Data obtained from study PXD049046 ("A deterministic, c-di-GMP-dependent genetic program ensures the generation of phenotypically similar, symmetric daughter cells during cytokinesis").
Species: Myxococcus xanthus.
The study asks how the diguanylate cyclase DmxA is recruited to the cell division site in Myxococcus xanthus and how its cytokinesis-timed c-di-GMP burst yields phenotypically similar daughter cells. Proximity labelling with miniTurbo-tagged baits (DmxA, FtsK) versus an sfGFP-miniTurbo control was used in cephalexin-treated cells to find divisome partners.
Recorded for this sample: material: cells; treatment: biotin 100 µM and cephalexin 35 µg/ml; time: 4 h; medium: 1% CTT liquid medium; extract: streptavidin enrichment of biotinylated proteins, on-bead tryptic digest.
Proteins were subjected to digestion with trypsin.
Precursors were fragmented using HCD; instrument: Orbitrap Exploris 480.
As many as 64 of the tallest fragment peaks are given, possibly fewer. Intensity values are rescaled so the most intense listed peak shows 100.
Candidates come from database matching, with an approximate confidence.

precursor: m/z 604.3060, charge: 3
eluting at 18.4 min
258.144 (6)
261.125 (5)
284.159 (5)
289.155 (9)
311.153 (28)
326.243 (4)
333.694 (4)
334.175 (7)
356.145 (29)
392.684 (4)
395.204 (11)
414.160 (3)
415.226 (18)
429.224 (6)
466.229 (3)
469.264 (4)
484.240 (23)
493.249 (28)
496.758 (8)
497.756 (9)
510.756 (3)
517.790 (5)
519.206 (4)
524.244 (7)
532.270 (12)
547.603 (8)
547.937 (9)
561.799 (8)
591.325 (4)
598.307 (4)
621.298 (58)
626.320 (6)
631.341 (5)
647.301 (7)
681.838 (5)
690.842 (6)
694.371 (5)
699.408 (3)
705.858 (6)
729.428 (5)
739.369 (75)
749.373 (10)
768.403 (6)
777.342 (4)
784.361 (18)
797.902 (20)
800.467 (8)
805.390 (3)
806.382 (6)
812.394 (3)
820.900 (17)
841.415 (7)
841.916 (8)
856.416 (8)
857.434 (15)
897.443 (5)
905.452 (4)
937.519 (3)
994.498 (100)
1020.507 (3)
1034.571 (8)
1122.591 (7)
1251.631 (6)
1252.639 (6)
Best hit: VAYPEEKPIYPEGYR - almost certain, 99%
Chemical formula: C85H123N19O25 | Precursor mass error: +1.3 ppm | Bond coverage: 12 of 14 | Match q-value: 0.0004 | From protein: NADH-quinone oxidoreductase subunit I (nuoI, Q1D8T0) | Organism: Myxococcus xanthus | Measured neutral mass: 1809.896 Da
Peak assignments:
ion	m/z
y3	395.204
y4	524.244
y5	621.298
y5²⁺	311.153
y6	784.361
y6²⁺	392.684
y7	897.443
y8	994.498
y8²⁺	497.756
y9	1122.591
y9²⁺	561.799
y10	1251.631
y10²⁺	626.320
y11²⁺	690.842
y12²⁺	739.369
y12³⁺	493.249
y13²⁺	820.900
y13³⁺	547.603
y14²⁺	856.416
b3	334.175
y11-H2O²⁺	681.838
y13-NH3²⁺	812.394
p-H2O³⁺	598.307
EK internal	258.144
YP internal	261.125
PEE internal	356.145
PEEK internal	484.240
YPEE internal	519.206
PEEKPI internal	694.371
y13³⁺ M+1	547.937
y10 M+1	1252.639